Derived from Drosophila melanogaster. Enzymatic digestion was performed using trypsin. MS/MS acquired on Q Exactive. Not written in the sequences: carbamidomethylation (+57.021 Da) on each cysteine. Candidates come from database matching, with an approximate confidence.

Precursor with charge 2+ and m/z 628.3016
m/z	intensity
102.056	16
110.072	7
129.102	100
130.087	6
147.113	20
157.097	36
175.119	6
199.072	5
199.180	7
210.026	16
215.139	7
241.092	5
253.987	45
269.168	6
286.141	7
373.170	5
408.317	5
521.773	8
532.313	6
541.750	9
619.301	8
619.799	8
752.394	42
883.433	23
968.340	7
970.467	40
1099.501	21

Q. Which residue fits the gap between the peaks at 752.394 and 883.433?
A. The spacing of 131.039 matches methionine (M), whose residue mass is 131.040.

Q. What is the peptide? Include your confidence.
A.
  GVESMGYAKGEK (secure)

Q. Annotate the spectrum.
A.
102.056 Imm-E
129.102 a2
130.087 y1-NH3
147.113 y1
157.097 b2
286.141 b3
373.170 b4
532.313 y5
541.750 y10-NH3++
619.301 precursor-H2O++
619.799 precursor-H2O++ iso1
752.394 y7
883.433 y8
970.467 y9
1099.501 y10

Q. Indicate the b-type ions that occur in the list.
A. b2, b3 and b4.

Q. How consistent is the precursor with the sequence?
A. Expected m/z 628.3030; deviation -2.2 ppm.

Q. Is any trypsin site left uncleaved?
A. The peptide has 1, after K9.